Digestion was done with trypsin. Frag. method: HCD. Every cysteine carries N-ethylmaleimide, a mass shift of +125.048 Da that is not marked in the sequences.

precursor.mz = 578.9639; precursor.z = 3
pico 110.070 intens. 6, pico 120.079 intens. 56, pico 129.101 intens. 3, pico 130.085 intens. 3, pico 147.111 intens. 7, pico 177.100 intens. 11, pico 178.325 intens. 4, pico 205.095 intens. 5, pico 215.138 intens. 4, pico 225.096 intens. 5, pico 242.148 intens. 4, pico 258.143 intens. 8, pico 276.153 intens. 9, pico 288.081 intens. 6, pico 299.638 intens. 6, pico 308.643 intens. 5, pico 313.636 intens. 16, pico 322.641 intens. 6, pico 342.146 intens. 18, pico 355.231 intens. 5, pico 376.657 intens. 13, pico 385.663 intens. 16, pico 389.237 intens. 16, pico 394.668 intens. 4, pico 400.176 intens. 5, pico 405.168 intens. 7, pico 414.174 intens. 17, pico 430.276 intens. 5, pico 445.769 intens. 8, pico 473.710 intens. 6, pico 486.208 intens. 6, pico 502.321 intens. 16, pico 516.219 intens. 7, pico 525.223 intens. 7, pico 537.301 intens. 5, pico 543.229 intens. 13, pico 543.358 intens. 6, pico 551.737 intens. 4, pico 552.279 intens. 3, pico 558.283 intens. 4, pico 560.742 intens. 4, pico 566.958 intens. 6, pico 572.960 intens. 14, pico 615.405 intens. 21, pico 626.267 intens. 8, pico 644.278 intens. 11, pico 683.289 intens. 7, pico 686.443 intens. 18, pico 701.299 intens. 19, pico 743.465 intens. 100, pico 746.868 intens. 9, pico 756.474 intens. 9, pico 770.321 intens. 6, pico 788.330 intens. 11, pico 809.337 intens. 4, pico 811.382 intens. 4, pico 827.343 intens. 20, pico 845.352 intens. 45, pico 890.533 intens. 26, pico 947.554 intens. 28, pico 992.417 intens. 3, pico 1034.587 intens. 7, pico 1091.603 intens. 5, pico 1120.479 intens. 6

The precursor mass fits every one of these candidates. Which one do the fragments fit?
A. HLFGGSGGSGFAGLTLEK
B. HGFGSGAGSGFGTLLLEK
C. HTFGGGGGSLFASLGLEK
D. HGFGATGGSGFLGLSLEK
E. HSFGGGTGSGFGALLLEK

E, which is HSFGGGTGSGFGALLLEK. Ion types: b and y; matched: 3 for A, 9 for B, 3 for C, 3 for D and 25 for E.

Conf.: 99%
Assigned peaks: 147.11 = y1; 276.15 = y2; 389.24 = y3; 502.32 = y4; 615.41 = y5; 686.44 = y6; 743.47 = y7; 890.53 = y8; 445.77 = y8^2+; 947.55 = y9; 1034.59 = y10; 1091.60 = y11; 225.10 = b2; 486.21 = b5; 543.23 = b6; 644.28 = b7; 322.64 = b7^2+; 701.30 = b8; 788.33 = b9; 394.67 = b9^2+; 845.35 = b10; 992.42 = b11; 525.22 = b12^2+; 1120.48 = b13; 560.74 = b13^2+; 129.10 = y1-18; 130.09 = y1-17; 258.14 = y2-18; 537.30 = y11-18^2+; 626.27 = b7-18; 313.64 = b7-18^2+; 683.29 = b8-18; 342.15 = b8-18^2+; 770.32 = b9-18; 385.66 = b9-18^2+; 827.34 = b10-18; 414.17 = b10-18^2+; 516.22 = b12-18^2+; 551.74 = b13-18^2+; 572.96 = prec-18^3+; 177.10 = internal-FG-28; 205.10 = internal-FG; 242.15 = internal-GAL; 355.23 = internal-GALL; 110.07 = imm H; 120.08 = imm F